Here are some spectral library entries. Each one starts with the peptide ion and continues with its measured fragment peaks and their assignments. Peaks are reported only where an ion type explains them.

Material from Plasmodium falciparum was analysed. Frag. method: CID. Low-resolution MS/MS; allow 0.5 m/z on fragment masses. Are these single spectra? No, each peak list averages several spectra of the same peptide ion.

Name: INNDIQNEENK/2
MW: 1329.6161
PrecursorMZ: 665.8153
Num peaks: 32
228.17 9 b2
261.17 8 y2
372.21 10 y3-H2O or y6-H2O^2+
390.34 10 y3
440.26 6 b4-NH3
457.19 17 b4
501.25 4 y4-H2O
519.34 12 y4
552.31 9 b5-H2O or y9^2+
657.26 100 prec-H2O^2+
681.41 7 b6-NH3
698.34 13 b6
699.35 4 b6 iso1
743.32 7 y6-H2O
744.32 11 y6-NH3
745.40 6 y6-NH3 iso1
761.30 34 y6
762.37 9 y6 iso1
795.33 4 b7-NH3
812.43 5 b7
874.45 26 y7
875.48 11 y7 iso1
924.47 7 b8-NH3
941.32 5 b8
942.51 3 b8 iso1
989.35 14 y8
990.42 7 y8 iso1
1053.48 7 b9-NH3
1070.48 4 b9
1086.50 4 y9-NH3
1103.39 25 y9
1104.40 10 y9 iso1
Confidence: confident, 99%